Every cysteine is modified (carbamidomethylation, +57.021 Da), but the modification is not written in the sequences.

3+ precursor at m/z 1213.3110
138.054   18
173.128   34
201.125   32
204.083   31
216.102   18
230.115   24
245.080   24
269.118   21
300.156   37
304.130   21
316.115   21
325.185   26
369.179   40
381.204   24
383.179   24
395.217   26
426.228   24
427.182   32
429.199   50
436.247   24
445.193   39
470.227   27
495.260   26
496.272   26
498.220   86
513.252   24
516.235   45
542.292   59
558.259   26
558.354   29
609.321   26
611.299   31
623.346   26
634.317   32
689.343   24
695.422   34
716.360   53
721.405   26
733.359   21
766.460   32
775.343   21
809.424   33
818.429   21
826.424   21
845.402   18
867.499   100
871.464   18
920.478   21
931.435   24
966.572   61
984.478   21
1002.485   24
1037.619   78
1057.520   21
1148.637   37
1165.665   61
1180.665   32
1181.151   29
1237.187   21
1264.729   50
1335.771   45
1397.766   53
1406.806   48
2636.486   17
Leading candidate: SLEDALSQSAYITQQAIVAQNAAVQAVTAHANILK - 99%
Modifications: none; Formula: C158H261N45O53; Theoretical neutral mass: 3636.9111 Da; Matched intensity: 56%; Bonds covered: 18 of 34; Precursor neutral mass: 3636.911 Da
Ion assignments:
138.054   18 "n/a"
173.128   34 "a2+"
201.125   32 "b2+"
204.083   31 "n/a"
216.102   18 "n/a"
230.115   24 "internal TQ"
245.080   24 "n/a"
269.118   21 "n/a"
300.156   37 "internal DAL"
304.130   21 "n/a"
316.115   21 "internal EDA"
325.185   26 "n/a"
369.179   40 "n/a"
381.204   24 "n/a"
383.179   24 "n/a"
395.217   26 "n/a"
426.228   24 "n/a"
427.182   32 "b4-H2O+"
429.199   50 "internal LEDA"
436.247   24 "n/a"
445.193   39 "b4+"
470.227   27 "n/a"
495.260   26 "n/a"
496.272   26 "n/a"
498.220   86 "b5-H2O+"
513.252   24 "n/a"
516.235   45 "b5+"
542.292   59 "n/a"
558.259   26 "n/a"
558.354   29 "y5+"
609.321   26 "n/a"
611.299   31 "b6-H2O+"
623.346   26 "n/a"
634.317   32 "n/a"
689.343   24 "n/a"
695.422   34 "y6+"
716.360   53 "n/a"
721.405   26 "n/a"
733.359   21 "n/a"
766.460   32 "y7+"
775.343   21 "n/a"
809.424   33 "n/a"
818.429   21 "n/a"
826.424   21 "n/a"
845.402   18 "n/a"
867.499   100 "y8+"
871.464   18 "n/a"
920.478   21 "n/a"
931.435   24 "b9+"
966.572   61 "y9+"
984.478   21 "b10-H2O+"
1002.485   24 "b10+"
1037.619   78 "y10+"
1057.520   21 "n/a"
1148.637   37 "y11-NH3+"
1165.665   61 "y11+"
1180.665   32 "y23++"
1181.151   29 "n/a"
1237.187   21 "y24++"
1264.729   50 "y12+"
1335.771   45 "y13+"
1397.766   53 "y27++"
1406.806   48 "y14+"
2636.486   17 "y25+"

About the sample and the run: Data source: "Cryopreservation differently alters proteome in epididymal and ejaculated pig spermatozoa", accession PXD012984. The specimen is from Sus scrofa domesticus. The sample: material: spermatozoa. The enzyme used for digestion was trypsin. The mass spectrometer was TripleTOF 5600.